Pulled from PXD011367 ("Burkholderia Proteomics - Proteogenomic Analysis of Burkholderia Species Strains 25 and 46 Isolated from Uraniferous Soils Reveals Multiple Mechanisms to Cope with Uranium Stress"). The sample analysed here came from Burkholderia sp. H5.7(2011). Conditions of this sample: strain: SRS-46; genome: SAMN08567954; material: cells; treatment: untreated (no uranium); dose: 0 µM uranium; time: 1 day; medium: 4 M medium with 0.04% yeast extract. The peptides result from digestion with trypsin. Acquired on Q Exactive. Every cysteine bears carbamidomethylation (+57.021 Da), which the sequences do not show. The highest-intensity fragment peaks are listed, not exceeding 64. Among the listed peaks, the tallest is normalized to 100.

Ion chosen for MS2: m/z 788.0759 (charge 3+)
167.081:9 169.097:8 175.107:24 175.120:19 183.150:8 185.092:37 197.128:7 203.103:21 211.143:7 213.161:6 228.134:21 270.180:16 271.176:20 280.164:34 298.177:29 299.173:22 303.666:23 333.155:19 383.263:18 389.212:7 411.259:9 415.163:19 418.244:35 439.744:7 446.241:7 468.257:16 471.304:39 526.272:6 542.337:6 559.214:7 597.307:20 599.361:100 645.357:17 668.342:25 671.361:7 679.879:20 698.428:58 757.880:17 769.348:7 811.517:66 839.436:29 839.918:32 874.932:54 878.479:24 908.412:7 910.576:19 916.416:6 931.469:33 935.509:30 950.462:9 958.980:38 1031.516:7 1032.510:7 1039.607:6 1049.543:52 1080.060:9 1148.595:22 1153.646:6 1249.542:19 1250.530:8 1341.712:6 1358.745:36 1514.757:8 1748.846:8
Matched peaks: 175.12 is y1 +R | 597.31 is y5 | 668.34 is y6 +A | 878.48 is y8 +PI | 439.74 is y8 2+ | 935.51 is y9 +G | 468.26 is y9 2+ | 1049.54 is y10 +N | 1148.60 is y11 +V | 1358.75 is y13 +PI | 679.88 is y13 2+ | 1748.85 is y17 | 874.93 is y17 2+ | 958.98 is y19 2+ +PA | 1032.51 is y20 2+ +F | 228.13 is b3 +GLG | 299.17 is b4 +A | 446.24 is b5 +F | 1031.52 is y10-H2O | 1341.71 is y13-NH3 | 671.36 is y13-NH3 2+ | 950.46 is y19-NH3 2+ | 271.18 is a4 | 418.24 is a5 | 280.16 is internal SPI-H2O | 298.18 is internal SPI | 415.16 is internal PAMD | 559.21 is internal PAMDGS
Candidate: GLGAFPAMDGSPIVNGPIAGHVER (99%)
Molecular formula: C104H164N30O31S
Mass error: +6.7 ppm
Intensity explained: 46%
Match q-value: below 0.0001
Looks chimeric with: TTPSIIAYMDDNEVLVGAPAKR [z=3] - 203.10 is b2 | 471.30 is y4 | 542.34 is y5 | 599.36 is y6 | 698.43 is y7 | 910.58 is y9 | 1514.76 is y14